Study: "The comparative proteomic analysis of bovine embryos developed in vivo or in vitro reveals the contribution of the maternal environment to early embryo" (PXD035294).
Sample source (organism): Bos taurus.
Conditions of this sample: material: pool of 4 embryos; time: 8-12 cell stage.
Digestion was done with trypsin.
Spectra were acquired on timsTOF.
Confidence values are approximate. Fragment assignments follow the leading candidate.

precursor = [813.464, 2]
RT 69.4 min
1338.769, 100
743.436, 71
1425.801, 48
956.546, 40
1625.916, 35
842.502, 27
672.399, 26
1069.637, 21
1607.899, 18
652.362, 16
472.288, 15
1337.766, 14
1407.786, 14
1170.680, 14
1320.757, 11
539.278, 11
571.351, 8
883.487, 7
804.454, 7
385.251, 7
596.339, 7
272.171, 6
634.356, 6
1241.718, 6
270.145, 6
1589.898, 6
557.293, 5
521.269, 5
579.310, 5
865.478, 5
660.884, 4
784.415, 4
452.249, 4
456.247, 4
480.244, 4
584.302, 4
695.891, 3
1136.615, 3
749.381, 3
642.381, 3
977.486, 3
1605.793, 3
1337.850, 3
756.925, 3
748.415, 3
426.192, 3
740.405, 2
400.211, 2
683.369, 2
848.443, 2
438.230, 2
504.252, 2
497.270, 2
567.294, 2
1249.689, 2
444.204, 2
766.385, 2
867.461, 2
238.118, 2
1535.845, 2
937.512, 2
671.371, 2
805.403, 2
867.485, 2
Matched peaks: y7 743.436, precursor 1625.916, y11 1069.637, y12 1170.680, b6-H2O 539.278, b10 883.487, precursor-H2O(2+) 804.454, y2 272.171, internal PTA 270.145, b6 557.293, b10-H2O 865.478, b5 456.247, b5-H2O 438.230
Putative IDs:
1. ALSSPTAAALGVTITPR, fair, 70%